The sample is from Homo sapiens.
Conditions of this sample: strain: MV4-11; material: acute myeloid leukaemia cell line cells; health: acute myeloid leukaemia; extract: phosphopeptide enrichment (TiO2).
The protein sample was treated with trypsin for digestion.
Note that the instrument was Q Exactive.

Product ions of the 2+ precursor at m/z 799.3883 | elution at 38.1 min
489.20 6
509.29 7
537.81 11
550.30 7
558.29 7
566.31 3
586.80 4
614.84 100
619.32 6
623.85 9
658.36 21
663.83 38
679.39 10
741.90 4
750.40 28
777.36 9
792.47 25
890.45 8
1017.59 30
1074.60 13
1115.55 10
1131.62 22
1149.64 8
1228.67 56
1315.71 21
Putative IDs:
#1 SPSPGGPQLS(ph)PQLPR, 0.99
Chemical formula: C66H109N20O24P; Bond coverage: 5 of 14; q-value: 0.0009; Taxon: Homo sapiens; Measured neutral mass: 1596.762 Da; Residues the ladder does not order: S1-S3, P4-G5, P7-Q8, S10-R15
Peak assignments: [(777.36, "y6+"), (890.45, "y7+"), (1115.55, "y9+"), (558.29, "y9++"), (586.80, "y10++"), (663.83, "y12++"), (679.39, "y6-H3PO4+"), (792.47, "y7-H3PO4+"), (1017.59, "y9-H3PO4+"), (509.29, "y9-H3PO4++"), (1074.60, "y10-H3PO4+"), (1131.62, "y11-H3PO4+"), (566.31, "y11-H3PO4++"), (1228.67, "y12-H3PO4+"), (614.84, "y12-H3PO4++"), (1315.71, "y13-H3PO4+"), (658.36, "y13-H3PO4++"), (750.40, "precursor-H3PO4++"), (550.30, "int. PGGPQL")]